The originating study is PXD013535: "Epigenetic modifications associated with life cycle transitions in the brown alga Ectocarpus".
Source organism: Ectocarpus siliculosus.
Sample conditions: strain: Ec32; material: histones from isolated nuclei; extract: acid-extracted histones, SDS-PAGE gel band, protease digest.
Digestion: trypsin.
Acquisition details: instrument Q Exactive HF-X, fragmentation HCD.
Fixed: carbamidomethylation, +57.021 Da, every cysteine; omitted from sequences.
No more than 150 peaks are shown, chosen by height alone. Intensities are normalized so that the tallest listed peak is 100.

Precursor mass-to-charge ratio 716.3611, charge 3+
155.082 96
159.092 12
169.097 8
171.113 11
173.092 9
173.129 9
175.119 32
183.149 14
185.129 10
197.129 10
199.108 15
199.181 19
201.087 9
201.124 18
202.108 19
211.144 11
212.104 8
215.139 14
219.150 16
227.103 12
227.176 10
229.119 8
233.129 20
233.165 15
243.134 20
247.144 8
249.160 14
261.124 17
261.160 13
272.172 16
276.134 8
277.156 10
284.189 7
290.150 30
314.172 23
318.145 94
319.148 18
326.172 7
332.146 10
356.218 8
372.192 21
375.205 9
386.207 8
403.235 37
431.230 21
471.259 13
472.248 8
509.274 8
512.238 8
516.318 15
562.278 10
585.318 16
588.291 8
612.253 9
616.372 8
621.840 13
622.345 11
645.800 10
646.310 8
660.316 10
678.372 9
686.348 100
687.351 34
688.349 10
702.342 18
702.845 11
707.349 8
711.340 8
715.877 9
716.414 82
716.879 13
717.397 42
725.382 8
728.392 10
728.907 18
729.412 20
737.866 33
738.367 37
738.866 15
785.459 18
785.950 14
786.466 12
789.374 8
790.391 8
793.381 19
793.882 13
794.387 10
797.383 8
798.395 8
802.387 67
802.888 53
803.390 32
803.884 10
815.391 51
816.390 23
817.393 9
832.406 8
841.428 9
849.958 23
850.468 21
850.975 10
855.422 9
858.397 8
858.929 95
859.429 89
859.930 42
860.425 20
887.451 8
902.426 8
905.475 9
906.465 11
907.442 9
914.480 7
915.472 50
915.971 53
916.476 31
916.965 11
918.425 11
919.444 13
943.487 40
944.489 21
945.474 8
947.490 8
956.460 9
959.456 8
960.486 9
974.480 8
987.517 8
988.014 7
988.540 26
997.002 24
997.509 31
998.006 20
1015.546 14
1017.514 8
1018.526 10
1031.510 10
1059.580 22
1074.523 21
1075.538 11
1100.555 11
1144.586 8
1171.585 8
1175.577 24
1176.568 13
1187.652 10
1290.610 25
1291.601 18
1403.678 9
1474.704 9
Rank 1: GPYLLEALDTMKEPTRPTD 0.99
Calculated mass: 2146.0616 Da
Backbone bonds with an ion: 13 of 18
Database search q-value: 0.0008
From protein: Elongation factor 1-alpha (EEF1A2, D7FZS6)
Species: Ectocarpus siliculosus
Observed mass: 2146.061 Da
Specificity: one end was not made by the enzyme
Matched peaks:
y6+ 686.348
b2+ 155.082
y15++ 858.929
b3+ 318.145
y15++ isotope 859.429
y14++ 802.387
y16++ isotope 915.971
y14++ isotope 802.888
y7+ 815.391
y16++ 915.472
y15++ 2nd isotope 859.930
y8+ 943.487
a4+ 403.235
y13++ isotope 738.367
y6+ isotope 687.351
y13++ 737.866
y14++ 2nd isotope 803.390
y16++ 2nd isotope 916.476
y17++ isotope 997.509
a3+ 290.150
y11+ 1290.610
y10+ 1175.577
y17++ 997.002
y7+ isotope 816.390
int. LEA 314.172
b4+ 431.230
y9+ 1074.523
y8+ isotope 944.489
y15++ 3rd isotope 860.425
int. LE 243.134
int. PY-CO 233.129
y17++ 2nd isotope 998.006
y14-H2O++ 793.381
int. LL-CO 199.181
y12++ 702.342
int. LD-CO 201.124
b3+ isotope 319.148
int. PY 261.124
int. PT 199.108
y13++ 2nd isotope 738.866
int. YL-CO 249.160
int. LE-CO 215.139
y14-H2O++ isotope 793.882
int. EP 227.103
y16-H2O++ 906.465
int. PT-CO 171.113
y12++ isotope 702.845
y11++ 645.800
y14-H2O++ 2nd isotope 794.387
y6+ 2nd isotope 688.349
int. YL 277.156
y3+ 332.146
int. LL 227.176
int. AL 185.129
int. EA 201.087
int. EA-CO 173.092
y12+ 1403.678
y7+ 2nd isotope 817.393
int. LD 229.119
int. LLE 356.218
y10++ 588.291
y7-H2O+ 797.383
y8++ 472.248